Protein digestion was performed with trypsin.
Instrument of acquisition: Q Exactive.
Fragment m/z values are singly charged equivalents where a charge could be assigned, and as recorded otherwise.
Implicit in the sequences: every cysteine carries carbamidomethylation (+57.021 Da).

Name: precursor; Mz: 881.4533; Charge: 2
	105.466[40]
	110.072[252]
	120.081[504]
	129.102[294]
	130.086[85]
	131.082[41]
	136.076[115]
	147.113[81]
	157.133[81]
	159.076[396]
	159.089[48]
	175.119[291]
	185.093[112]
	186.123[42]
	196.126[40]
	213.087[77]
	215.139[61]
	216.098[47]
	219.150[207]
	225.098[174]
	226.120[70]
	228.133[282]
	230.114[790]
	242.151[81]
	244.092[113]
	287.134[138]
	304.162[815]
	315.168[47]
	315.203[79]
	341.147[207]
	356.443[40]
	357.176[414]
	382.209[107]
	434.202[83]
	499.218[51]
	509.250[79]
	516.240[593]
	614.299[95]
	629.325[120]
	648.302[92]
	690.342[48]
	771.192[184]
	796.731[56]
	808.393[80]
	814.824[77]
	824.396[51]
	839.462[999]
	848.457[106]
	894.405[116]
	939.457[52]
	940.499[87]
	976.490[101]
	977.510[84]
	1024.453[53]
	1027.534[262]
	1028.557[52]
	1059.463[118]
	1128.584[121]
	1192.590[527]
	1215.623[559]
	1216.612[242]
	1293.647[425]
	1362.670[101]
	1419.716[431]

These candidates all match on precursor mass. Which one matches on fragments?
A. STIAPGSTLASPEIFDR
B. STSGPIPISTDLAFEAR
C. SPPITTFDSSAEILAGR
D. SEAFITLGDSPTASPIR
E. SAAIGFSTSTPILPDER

Answer E: SAAIGFSTSTPILPDER. Totals of matched b and y ions: 1 for A, 1 for B, 2 for C, 1 for D and 12 for E.

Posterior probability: 99%
Peak labels:
m/z 839.462: y7
m/z 304.162: y2
m/z 230.114: b3
m/z 516.240: y4
m/z 1215.623: y11
m/z 120.081: imm. F
m/z 1419.716: y13
m/z 159.076: b2
m/z 175.119: y1
m/z 1027.534: y9
m/z 287.134: y2-17
m/z 1128.584: y10
m/z 629.325: y5
m/z 185.093: int PD-28
m/z 382.209: b5-18
m/z 940.499: y8
m/z 242.151: int AIG
m/z 213.087: int PD
m/z 499.218: y4-17
m/z 131.082: a2